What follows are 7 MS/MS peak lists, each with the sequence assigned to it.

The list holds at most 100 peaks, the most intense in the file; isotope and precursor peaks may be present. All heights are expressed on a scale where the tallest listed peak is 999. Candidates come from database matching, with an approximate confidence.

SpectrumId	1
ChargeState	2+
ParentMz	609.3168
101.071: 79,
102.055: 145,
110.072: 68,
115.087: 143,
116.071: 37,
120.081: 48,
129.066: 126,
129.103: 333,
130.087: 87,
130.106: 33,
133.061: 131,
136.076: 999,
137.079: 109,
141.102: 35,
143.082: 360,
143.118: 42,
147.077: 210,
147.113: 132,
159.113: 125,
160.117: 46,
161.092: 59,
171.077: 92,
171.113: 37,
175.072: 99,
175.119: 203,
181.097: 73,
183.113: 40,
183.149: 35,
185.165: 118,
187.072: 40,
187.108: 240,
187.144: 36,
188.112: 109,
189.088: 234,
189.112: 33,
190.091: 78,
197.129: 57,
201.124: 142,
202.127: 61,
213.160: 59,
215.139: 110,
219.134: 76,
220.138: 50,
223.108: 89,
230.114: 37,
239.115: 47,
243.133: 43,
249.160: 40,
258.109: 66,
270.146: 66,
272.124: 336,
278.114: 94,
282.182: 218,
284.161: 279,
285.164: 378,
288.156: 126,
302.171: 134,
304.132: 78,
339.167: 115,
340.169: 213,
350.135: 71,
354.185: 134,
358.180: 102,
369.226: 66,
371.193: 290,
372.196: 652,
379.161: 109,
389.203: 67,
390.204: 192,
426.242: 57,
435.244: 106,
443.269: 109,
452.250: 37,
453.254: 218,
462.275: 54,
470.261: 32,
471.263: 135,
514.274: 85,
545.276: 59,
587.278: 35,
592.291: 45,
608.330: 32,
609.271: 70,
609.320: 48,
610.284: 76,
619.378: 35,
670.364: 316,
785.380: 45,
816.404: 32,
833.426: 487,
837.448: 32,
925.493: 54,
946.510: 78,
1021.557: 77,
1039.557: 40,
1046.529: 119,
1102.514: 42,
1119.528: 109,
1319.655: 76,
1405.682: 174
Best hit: AAEIYGVTHTR, firm
Modified residues: none
Intensity explained: 28%
Bonds covered: 6 of 10
Taxon: Homo sapiens
Peak annotations:
imm E 102.055
imm H 110.072
a2 115.087
imm Y 136.076
imm Y iso1 137.079
b2 143.082
y1 175.119
b3 272.124
y4 514.274
b6-H2O 587.278
parent^2 609.320
y6 670.364
y7-NH3 816.404
y7 833.426
y8 946.510

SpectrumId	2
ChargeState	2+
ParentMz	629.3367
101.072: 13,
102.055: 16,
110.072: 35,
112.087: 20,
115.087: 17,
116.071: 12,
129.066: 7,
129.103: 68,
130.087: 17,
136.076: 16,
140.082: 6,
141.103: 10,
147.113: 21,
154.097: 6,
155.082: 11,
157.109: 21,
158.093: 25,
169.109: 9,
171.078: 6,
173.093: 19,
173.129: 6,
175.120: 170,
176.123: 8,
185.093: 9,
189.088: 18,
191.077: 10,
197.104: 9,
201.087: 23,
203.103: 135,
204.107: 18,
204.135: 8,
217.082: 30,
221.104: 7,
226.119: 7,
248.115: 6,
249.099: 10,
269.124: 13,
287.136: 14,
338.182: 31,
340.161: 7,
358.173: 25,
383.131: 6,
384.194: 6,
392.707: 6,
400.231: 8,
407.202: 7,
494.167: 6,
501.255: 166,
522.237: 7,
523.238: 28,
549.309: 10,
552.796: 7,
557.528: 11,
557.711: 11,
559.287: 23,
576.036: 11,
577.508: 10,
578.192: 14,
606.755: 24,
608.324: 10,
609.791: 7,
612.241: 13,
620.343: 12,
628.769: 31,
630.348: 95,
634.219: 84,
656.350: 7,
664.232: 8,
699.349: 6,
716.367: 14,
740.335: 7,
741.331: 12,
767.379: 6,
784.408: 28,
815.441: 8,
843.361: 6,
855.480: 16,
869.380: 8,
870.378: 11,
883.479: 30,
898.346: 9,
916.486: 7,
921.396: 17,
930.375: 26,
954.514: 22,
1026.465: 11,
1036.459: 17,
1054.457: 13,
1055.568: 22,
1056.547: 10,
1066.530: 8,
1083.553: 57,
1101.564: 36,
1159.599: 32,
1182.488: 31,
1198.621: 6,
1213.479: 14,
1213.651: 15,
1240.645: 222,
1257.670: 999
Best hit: RGQTVNAGVAER, firm
Modified residues: none
Intensity explained: 49%
Bonds covered: 9 of 11
Taxon: Homo sapiens
Peak annotations:
imm Q 101.072
imm E 102.055
imm R-NH3 112.087
y1-H2O 157.109
y1-NH3 158.093
y1 175.120
y1 iso1 176.123
b2-NH3 197.104
y2-NH3 287.136
y3-NH3 358.173
b8-NH3^2 384.194
b8^2 392.707
parent-H2O^2 620.343
b6 656.350
y7-NH3 699.349
y7 716.367
b8-NH3 767.379
b8 784.408
y8 815.441
a9 855.480
b9 883.479
y9 916.486
b10 954.514
a11 1055.568
b11-NH3 1066.530
b11 1083.553
y11 1101.564
parent 1257.670

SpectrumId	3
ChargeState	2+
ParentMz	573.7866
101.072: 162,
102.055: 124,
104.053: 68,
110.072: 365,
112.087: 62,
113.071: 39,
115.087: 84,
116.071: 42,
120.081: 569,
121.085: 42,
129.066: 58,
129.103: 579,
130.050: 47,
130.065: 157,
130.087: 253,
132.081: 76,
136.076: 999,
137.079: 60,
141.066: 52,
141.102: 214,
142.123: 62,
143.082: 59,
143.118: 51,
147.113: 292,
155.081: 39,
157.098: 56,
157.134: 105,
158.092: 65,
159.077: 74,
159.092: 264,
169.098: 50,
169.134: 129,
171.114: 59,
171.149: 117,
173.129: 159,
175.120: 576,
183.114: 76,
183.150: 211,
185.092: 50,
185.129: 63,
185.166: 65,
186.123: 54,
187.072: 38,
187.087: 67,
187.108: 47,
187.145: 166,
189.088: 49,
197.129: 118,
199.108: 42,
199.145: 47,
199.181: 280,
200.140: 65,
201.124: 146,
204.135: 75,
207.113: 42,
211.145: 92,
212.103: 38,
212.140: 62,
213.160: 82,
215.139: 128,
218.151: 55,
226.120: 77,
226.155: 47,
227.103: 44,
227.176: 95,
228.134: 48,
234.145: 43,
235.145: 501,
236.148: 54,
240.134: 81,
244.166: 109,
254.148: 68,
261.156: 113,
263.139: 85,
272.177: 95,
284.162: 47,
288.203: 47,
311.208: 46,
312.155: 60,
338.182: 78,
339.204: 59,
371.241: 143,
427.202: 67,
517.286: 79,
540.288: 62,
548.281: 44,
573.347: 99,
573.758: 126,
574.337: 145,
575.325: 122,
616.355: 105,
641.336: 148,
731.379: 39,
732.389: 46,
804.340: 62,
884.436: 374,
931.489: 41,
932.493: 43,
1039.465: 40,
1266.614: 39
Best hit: YVGWTLHDR, firm
Modified residues: none
Intensity explained: 31%
Bonds covered: 5 of 8
Taxon: Homo sapiens
Peak annotations:
imm H 110.072
imm R-NH3 112.087
imm Y 136.076
imm Y iso1 137.079
y1-NH3 158.092
imm W 159.092
y1 175.120
a2 235.145
a2 iso1 236.148
b2 263.139
y3 427.202
y4 540.288
y5 641.336
y7 884.436

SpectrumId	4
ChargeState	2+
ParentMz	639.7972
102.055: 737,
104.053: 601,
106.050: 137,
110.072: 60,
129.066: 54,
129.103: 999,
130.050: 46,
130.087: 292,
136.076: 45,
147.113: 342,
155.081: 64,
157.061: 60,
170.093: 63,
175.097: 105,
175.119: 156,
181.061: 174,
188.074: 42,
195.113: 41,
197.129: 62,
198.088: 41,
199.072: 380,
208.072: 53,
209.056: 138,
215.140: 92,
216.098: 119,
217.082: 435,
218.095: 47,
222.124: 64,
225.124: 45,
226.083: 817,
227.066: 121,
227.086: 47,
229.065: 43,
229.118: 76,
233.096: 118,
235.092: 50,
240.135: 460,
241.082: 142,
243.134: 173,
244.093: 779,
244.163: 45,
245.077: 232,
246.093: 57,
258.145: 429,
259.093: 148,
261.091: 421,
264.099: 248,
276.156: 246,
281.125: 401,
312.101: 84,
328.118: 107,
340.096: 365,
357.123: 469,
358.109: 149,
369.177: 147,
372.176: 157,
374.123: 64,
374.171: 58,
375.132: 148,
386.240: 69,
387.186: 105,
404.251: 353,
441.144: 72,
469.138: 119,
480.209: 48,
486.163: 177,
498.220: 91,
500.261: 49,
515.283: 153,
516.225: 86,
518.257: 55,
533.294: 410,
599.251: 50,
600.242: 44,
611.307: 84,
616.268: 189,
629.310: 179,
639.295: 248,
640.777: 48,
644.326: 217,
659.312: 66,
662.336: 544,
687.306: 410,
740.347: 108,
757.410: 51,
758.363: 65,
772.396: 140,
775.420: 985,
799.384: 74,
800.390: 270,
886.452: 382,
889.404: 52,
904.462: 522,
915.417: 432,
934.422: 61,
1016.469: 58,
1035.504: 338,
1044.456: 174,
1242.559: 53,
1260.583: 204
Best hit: ENMELEEKEK, firm
Modified residues: none
Intensity explained: 61%
Bonds covered: 8 of 9
Taxon: Homo sapiens
Peak annotations:
a1 102.055
imm M 104.053
y1-H2O 129.103
y1-NH3 130.087
y1 147.113
int(EL-CO) 215.140
a2 216.098
int(NM-CO) 218.095
int(EL-H2O) 225.124
b2-H2O 226.083
b2-NH3 227.066
b2-H2O iso1 227.086
int(ME-CO) 233.096
int(EE-H2O) 241.082
int(EL) 243.134
b2 244.093
int(NM) 246.093
y2-H2O 258.145
int(EE) 259.093
int(ME) 261.091
y2 276.156
b3-H2O 357.123
b3-NH3 358.109
int(EEK-H2O) 369.177
int(ELE) 372.176
b3 375.132
y3-H2O 386.240
int(EEK) 387.186
y3 404.251
b4-H2O 486.163
y4-H2O 515.283
y8^2 518.257
y4 533.294
b5-H2O 599.251
y5-H2O 644.326
y5 662.336
y6-H2O 757.410
y6 775.420
y7-H2O 886.452
y7 904.462
y8 1035.504

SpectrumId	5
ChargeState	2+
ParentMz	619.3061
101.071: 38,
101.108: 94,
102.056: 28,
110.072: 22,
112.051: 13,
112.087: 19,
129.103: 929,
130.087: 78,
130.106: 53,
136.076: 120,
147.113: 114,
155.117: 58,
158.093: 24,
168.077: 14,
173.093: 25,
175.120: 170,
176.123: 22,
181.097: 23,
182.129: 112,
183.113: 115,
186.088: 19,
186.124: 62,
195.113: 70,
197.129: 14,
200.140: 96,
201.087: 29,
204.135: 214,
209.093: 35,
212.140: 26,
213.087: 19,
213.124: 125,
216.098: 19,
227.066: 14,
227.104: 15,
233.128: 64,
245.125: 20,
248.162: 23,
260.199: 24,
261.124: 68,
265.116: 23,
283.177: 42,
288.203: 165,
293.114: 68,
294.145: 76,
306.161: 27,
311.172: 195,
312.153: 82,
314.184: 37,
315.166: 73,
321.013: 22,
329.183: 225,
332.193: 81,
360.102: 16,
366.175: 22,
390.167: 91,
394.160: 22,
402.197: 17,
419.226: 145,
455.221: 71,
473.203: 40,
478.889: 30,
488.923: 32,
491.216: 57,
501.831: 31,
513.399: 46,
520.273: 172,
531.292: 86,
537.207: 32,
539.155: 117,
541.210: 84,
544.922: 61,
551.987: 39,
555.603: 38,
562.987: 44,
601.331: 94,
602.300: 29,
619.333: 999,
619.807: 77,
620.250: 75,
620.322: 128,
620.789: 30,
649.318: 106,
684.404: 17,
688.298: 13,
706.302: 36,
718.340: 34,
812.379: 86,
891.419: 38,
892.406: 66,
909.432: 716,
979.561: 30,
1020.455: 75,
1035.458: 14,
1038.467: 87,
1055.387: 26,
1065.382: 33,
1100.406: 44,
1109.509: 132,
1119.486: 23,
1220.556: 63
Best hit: KAEPYETSQGK, firm
Modified residues: none
Intensity explained: 60%
Bonds covered: 10 of 10
Taxon: Homo sapiens
Peak annotations:
imm Q 101.071
a1 101.108
imm E 102.056
y1-H2O 129.103
y1-NH3 130.087
y1-H2O iso1 130.106
imm Y 136.076
y1 147.113
int(QG-CO) 158.093
int(AE-CO) 173.093
b2-H2O 182.129
b2-NH3 183.113
int(QG) 186.088
y2-H2O 186.124
b2 200.140
int(AE) 201.087
y2 204.135
int(EP-H2O) 209.093
int(SQ) 216.098
int(EP) 227.104
int(PY-CO) 233.128
int(PY) 261.124
int(YE-CO) 265.116
int(YE) 293.114
b3-H2O 311.172
b3-NH3 312.153
y3-H2O 314.184
y3-NH3 315.166
b3 329.183
y3 332.193
int(EPY) 390.167
int(YET) 394.160
y4-NH3 402.197
y4 419.226
y8^2 455.221
int(PYET) 491.216
y5 520.273
y6 649.318
int(PYETSQ) 706.302
b6 718.340
y7 812.379
y8-H2O 891.419
y8-NH3 892.406
y8 909.432
y9-H2O 1020.455
y9 1038.467
y10 1109.509

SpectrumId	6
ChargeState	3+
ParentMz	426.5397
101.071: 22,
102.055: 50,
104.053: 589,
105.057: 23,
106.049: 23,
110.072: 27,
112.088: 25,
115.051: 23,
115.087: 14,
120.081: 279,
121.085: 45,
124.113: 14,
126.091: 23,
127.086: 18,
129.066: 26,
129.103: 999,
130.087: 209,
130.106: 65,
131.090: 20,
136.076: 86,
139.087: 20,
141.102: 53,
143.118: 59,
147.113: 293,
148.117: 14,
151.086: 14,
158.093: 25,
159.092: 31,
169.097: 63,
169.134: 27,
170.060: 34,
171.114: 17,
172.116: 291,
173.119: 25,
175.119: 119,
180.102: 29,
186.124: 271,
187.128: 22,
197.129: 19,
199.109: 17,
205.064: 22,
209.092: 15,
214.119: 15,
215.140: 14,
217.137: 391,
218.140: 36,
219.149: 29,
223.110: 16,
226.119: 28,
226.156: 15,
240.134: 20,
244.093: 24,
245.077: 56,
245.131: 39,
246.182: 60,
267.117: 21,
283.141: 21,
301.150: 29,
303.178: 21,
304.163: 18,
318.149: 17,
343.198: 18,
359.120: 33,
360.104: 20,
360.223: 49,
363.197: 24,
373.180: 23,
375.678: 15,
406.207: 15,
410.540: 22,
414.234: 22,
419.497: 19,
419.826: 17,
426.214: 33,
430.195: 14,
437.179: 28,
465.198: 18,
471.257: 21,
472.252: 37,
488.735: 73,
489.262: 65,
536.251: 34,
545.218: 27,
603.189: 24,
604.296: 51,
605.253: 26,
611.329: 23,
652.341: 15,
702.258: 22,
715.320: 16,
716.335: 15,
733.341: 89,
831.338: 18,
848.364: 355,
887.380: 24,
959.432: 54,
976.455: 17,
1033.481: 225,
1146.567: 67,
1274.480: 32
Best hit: MLGKDEDENVK, firm
Modified residues: none
Intensity explained: 68%
Bonds covered: 10 of 10
Taxon: Homo sapiens
Peak annotations:
imm E 102.055
imm M 104.053
imm M iso1 105.057
y1-H2O 129.103
y1-NH3 130.087
y1-H2O iso1 130.106
y1-NH3 iso1 131.090
int(LG-CO) 143.118
y1 147.113
y1 iso1 148.117
int(LG) 171.114
int(GK) 186.124
int(GK) iso1 187.128
int(NV) 214.119
a2 217.137
a2 iso1 218.140
int(EN) 244.093
int(DE) 245.077
b2 245.131
y2 246.182
int(GKD) 301.150
y3-NH3 343.198
int(DEN) 359.120
int(DED) 360.104
y3 360.223
int(LGKD) 414.234
int(GKDE) 430.195
y4-H2O 471.257
y8^2 488.735
y4 489.262
y5 604.296
y6-H2O 715.320
y6 733.341
y7-NH3 831.338
y7 848.364
y8-NH3 959.432
y8 976.455
y9 1033.481
y10 1146.567

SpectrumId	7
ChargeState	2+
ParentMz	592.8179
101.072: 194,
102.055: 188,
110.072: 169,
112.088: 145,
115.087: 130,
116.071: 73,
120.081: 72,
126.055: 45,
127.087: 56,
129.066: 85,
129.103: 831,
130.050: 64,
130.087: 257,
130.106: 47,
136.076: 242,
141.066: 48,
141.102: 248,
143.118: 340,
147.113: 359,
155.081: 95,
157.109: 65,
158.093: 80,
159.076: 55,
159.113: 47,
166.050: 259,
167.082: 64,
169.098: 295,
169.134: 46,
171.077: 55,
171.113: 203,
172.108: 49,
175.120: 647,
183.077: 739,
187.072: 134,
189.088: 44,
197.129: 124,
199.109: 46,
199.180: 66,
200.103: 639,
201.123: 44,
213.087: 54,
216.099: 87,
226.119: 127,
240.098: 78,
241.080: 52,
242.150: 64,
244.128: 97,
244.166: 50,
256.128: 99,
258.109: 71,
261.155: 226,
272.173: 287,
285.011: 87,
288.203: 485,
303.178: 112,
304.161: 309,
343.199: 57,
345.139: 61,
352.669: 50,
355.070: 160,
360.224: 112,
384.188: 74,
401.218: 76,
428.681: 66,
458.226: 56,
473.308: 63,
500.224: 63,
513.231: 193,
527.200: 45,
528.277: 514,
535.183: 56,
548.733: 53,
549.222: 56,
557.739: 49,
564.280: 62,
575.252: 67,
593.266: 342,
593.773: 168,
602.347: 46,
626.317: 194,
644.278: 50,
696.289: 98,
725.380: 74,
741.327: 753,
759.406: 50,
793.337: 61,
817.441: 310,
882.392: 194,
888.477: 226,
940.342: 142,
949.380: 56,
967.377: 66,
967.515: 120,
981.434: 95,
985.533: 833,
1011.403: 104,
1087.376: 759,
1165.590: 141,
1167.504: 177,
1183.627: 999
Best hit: AQPASQEIVNK, firm
Modified residues: none
Intensity explained: 34%
Bonds covered: 8 of 10
Taxon: Homo sapiens
Peak annotations:
imm Q 101.072
imm E 102.055
y1-H2O 129.103
y1-NH3 130.087
y1-H2O iso1 130.106
y1 147.113
a2 172.108
b2-NH3 183.077
b2 200.103
y2-NH3 244.128
int(PAS) 256.128
y2 261.155
y3-NH3 343.199
int(SQE) 345.139
y3 360.224
int(QPAS) 384.188
int(SQEI) 458.226
y4 473.308
int(PASQE) 513.231
y5 602.347
int(PASQEI) 626.317
y7 817.441
y8 888.477
y9-H2O 967.515
y9 985.533

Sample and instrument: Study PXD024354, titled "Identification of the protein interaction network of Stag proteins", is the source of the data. The sample comes from Homo sapiens. The study maps chromatin-bound STAG1 (SA1) interaction partners in HCT116 cells with and without acute auxin-induced RAD21 (cohesin) degradation. SA1 immunoprecipitations from untreated, auxin-treated, control siRNA and SA1 siRNA cells, plus IgG mock pulldowns, were compared by label-free quantification in three biological replicates. Digested with trypsin. Data were collected on Q Exactive. The peak lists were processed by MaxQuant, which moves fragments of known charge to their 1+ m/z.